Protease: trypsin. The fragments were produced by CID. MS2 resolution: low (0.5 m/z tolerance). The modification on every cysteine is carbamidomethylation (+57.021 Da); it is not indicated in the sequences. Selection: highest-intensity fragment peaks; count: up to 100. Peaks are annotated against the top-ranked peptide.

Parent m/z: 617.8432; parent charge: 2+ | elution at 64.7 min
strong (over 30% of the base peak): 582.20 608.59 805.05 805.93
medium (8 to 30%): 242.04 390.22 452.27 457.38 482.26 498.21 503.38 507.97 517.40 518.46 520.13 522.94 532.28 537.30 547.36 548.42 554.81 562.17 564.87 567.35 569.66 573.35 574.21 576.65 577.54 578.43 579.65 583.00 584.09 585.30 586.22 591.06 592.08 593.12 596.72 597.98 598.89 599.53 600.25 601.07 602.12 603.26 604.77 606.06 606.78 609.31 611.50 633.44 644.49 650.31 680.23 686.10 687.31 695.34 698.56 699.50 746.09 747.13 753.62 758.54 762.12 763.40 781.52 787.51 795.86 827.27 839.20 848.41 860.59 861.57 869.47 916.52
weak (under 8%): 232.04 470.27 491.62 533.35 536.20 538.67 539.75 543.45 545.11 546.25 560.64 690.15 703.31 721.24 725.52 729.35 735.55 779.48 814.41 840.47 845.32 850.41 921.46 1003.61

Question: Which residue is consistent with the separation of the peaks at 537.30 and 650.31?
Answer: A residue mass of 113.08, that of leucine or isoleucine (L/I), matches the observed gap of 113.01.

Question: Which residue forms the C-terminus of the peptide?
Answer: R (arginine).

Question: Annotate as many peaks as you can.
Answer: 608.59: prec-H2O++ | 650.31: y6+ | 537.30: y5+ | 763.40: y7+ | 390.22: y4+ | 567.35: b6-H2O+ | 916.52: b9+ | 921.46: y9+ | 1003.61: b10+ | 232.04: y2+ | 845.32: b8+ | 850.41: y8+

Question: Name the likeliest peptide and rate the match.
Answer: EAIASIIFASGR (confidence 99%)

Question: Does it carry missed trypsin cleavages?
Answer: The peptide contains none.

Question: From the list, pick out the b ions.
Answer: b8, b9 and b10.

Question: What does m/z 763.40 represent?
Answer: For m/z 763.40, the assignment is y7+: the last 7 residues (IIFASGR), charge 1+.